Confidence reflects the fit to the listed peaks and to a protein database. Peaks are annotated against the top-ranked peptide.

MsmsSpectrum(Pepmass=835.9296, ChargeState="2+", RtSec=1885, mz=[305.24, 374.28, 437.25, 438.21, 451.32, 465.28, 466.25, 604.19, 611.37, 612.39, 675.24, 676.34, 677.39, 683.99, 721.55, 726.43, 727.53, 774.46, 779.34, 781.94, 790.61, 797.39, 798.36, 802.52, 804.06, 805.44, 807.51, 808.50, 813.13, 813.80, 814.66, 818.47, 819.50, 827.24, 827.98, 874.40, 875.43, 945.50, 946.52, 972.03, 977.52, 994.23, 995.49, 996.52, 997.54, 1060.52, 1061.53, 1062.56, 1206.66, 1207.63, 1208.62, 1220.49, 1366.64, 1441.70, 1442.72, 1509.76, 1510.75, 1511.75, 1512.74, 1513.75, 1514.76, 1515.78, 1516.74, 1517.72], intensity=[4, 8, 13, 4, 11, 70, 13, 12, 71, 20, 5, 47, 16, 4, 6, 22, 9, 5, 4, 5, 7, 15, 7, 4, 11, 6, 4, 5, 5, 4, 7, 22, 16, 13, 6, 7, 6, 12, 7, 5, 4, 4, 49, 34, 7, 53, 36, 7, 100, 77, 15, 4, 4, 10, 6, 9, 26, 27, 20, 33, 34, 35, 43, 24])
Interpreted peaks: 451.32 y1 +K(tmtpro); 611.37 y2 +C(cam); 726.43 y3 +D; 797.39 y4 +A; 995.49 y6 +PT; 1206.66 y8 +PN; 604.19 y8(2+); 465.28 b1 +(tmtpro)-C(cam); 676.34 b3 +PN; 874.40 b5 +PT; 945.50 b6 +A; 1060.52 b7 +D; 1220.49 b8 +C(cam); 779.34 y4-H2O; 977.52 y6-H2O; 437.25 a1; 827.24 parent-H2O(2+); 466.25 b1 13C; 612.39 y2 13C; 677.39 b3 13C; 727.53 y3 13C; 798.36 y4 13C; 946.52 b6 13C; 996.52 y6 13C; 1061.53 b7 13C; 1207.63 y8 13C
Proposed peptides:
1. (tmtpro)-C(cam)PNPTADC(cam)K(tmtpro) (99%)
Mods: a TMTpro tag on the N-terminus, carbamidomethylation on C1, carbamidomethylation on C8 and a TMTpro tag on K9
Chemical formula: C57[13C]14H117N15[15N]4O22S2
Theoretical neutral mass: 1669.8413 Da
Error: +2.0 ppm
Bonds covered: 6 of 8
Protein: CD59 glycoprotein (CD59, P13987)
Measured neutral mass: 1669.845 Da
Specificity: one end was not made by the enzyme
Residues whose order the peaks leave open: P2-N3, P4-T5

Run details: The specimen is from Homo sapiens. Proteins were proteolysed with trypsin. Precursors were fragmented using CID; instrument: Orbitrap Eclipse. Expect fragment mass errors of up to 0.5 m/z.